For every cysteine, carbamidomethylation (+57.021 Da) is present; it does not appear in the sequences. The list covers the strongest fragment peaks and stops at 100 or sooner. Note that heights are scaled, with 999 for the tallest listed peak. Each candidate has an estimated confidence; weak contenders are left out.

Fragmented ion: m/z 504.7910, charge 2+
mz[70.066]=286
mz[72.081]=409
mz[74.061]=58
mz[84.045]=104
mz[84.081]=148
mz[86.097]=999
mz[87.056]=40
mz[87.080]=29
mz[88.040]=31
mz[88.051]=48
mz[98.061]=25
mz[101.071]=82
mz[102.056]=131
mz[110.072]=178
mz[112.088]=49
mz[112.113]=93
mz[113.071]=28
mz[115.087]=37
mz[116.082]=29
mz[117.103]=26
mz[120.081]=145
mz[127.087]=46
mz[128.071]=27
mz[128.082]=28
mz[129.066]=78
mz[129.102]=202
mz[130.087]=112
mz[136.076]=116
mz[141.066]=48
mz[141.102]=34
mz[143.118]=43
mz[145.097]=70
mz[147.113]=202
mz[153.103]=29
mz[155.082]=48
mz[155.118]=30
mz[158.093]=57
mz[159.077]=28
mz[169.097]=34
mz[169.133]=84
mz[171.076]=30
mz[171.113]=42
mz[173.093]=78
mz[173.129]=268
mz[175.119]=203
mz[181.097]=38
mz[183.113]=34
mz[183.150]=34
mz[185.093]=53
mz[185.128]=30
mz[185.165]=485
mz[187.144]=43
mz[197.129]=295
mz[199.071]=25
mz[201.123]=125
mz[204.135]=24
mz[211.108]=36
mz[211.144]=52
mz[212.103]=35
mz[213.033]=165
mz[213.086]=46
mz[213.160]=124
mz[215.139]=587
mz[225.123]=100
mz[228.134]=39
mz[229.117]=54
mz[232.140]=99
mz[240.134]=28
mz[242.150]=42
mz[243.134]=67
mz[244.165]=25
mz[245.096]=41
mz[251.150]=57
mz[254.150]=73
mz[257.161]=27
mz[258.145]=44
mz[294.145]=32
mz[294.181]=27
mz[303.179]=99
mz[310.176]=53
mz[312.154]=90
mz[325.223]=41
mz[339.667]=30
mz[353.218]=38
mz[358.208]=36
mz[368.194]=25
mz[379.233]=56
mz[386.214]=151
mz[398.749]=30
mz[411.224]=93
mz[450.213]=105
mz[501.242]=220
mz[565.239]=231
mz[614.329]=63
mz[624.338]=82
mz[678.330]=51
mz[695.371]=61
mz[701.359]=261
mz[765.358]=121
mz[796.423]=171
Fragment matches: 72.081 imm V | 74.061 imm T | 84.081 imm K-NH3 | 86.097 imm L/I | 129.102 y1-H2O | 130.087 y1-NH3 | 136.076 imm Y | 147.113 y1 | 185.165 a2 | 213.160 b2 | 240.134 int GVT-H2O | 258.145 int GVT | 310.176 y2 | 411.224 y3 | 624.338 y6 | 695.371 y7 | 796.423 y8
Potential peptides:
1. VITAGGVTYK 0.99
Monoisotopic mass: 1007.5651 Da | Cleavages seen: 6 of 9 | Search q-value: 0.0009 | From protein: Protein espinas (lim-9, A0A0K3AQM0) | Position in protein: 676-685 | Observed mass: 1007.567 Da | Residues the ladder does not order: V1-I2, G5-V7

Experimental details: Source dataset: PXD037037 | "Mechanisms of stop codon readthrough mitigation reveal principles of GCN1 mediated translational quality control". The study covers Caenorhabditis elegans and Homo sapiens. Digestion: trypsin. MS2 spectra: HCD, acquired on Q Exactive HF.